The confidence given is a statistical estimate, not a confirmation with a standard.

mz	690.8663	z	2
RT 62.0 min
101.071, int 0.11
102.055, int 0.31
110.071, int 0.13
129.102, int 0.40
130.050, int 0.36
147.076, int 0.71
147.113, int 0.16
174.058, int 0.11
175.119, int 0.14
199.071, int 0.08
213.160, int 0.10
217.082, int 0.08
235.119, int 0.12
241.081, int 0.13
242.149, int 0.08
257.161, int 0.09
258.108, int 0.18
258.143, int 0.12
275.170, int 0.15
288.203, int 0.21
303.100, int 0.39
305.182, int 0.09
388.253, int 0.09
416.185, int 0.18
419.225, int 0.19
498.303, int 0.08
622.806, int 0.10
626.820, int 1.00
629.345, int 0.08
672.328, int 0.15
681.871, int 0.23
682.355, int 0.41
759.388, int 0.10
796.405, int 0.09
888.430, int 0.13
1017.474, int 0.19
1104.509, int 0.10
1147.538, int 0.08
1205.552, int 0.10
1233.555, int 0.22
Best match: ELQDSAHAGALLR (about even)
Neutral mass: 1379.718 Da
Matched peaks: 682.355 = prec-NH3^2 | 102.055 = a1 | 681.871 = prec-H2O^2 | 288.203 = y2 | 175.119 = y1 | 110.071 = imm. H | 101.071 = imm. Q

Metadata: Organisms in this study: Homo sapiens and Mus musculus. enzyme=trypsin. Spectra from Q Exactive.